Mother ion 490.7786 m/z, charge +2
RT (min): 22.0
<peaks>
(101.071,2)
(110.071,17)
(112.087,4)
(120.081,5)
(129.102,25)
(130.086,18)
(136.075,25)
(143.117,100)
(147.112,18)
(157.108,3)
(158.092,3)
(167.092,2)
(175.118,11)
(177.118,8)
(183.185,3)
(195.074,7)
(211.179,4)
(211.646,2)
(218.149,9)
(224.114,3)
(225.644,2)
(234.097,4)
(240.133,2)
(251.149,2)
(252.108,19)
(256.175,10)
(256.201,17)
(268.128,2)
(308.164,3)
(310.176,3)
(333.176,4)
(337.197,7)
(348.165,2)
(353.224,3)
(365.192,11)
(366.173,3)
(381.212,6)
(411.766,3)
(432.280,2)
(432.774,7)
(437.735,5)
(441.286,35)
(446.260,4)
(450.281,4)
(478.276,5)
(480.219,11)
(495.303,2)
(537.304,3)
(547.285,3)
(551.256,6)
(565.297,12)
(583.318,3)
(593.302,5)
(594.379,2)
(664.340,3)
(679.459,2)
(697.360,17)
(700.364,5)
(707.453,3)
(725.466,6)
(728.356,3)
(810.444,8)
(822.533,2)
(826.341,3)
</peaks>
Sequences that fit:
#1 (cam)-ILGGHLDAK - fairly confident
Mods: carbamidomethylation on the N-terminus
Mass error: -2.5 ppm
Intensity explained: 51%
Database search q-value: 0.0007
Neutral mass: 979.543 Da
Residues the ladder does not order: none
Peak labels:
<peaks>
(101.071,2) [?]
(110.071,17) [immonium H]
(112.087,4) [?]
(120.081,5) [?]
(129.102,25) [y1-H2O]
(130.086,18) [y1-NH3]
(136.075,25) [?]
(143.117,100) [a1]
(147.112,18) [y1]
(157.108,3) [?]
(158.092,3) [?]
(167.092,2) [?]
(175.118,11) [?]
(177.118,8) [?]
(183.185,3) [?]
(195.074,7) [?]
(211.179,4) [?]
(211.646,2) [?]
(218.149,9) [y2]
(224.114,3) [?]
(225.644,2) [?]
(234.097,4) [?]
(240.133,2) [?]
(251.149,2) [internal HL]
(252.108,19) [internal GGH]
(256.175,10) [?]
(256.201,17) [a2]
(268.128,2) [?]
(308.164,3) [?]
(310.176,3) [?]
(333.176,4) [y3]
(337.197,7) [?]
(348.165,2) [?]
(353.224,3) [?]
(365.192,11) [internal LGGH]
(366.173,3) [internal HLD]
(381.212,6) [?]
(411.766,3) [?]
(432.280,2) [?]
(432.774,7) [?]
(437.735,5) [?]
(441.286,35) [?]
(446.260,4) [y4]
(450.281,4) [?]
(478.276,5) [?]
(480.219,11) [?]
(495.303,2) [?]
(537.304,3) [?]
(547.285,3) [?]
(551.256,6) [?]
(565.297,12) [?]
(583.318,3) [y5]
(593.302,5) [?]
(594.379,2) [?]
(664.340,3) [?]
(679.459,2) [?]
(697.360,17) [y7]
(700.364,5) [?]
(707.453,3) [?]
(725.466,6) [?]
(728.356,3) [?]
(810.444,8) [y8]
(822.533,2) [?]
(826.341,3) [?]
</peaks>

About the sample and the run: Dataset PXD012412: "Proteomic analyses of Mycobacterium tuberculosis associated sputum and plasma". The study covers Mycobacterium tuberculosis and Homo sapiens. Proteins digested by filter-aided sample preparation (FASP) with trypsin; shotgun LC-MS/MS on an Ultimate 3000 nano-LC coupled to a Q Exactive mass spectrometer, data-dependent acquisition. The enzyme used for digestion was trypsin. Precursors were fragmented using HCD; instrument: Q Exactive.